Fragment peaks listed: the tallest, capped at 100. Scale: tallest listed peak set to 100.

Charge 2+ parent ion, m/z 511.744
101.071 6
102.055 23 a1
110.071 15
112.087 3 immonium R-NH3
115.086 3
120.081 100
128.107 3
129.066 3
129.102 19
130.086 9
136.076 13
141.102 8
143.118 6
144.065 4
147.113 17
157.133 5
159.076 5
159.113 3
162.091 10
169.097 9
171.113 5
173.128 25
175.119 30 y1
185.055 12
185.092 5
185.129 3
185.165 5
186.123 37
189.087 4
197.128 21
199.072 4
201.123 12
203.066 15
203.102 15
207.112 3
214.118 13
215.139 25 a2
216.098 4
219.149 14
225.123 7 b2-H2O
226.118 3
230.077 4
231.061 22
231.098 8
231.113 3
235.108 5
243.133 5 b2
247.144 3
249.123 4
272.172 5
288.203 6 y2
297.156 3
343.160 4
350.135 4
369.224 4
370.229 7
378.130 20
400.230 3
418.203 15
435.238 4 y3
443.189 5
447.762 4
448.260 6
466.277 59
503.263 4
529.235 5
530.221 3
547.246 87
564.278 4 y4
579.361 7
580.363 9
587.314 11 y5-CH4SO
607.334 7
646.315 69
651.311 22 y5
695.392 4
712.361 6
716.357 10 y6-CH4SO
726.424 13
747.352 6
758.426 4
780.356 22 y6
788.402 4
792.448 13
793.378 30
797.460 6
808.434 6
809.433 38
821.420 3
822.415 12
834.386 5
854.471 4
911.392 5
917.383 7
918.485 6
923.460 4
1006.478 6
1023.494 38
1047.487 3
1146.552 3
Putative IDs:
* ELESEM(ox)LR: 99%
Mods: oxidation on M6; Monoisotopic mass: 1021.4750 Da; Cleavages seen: 6 of 7; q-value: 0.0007

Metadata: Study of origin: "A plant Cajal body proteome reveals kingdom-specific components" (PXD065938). Organism of origin: Nicotiana benthamiana. Sample conditions: material: leaf nuclear fractions and isolated Cajal bodies; extract: fluorescence-activated sorted nuclei and particles, crosslink reversed; method: label-free, Orbitrap Exploris 480, top20 HCD; pooled peak list. The protease used was trypsin. The software merged each recognised isotope cluster into one peak at charge 1.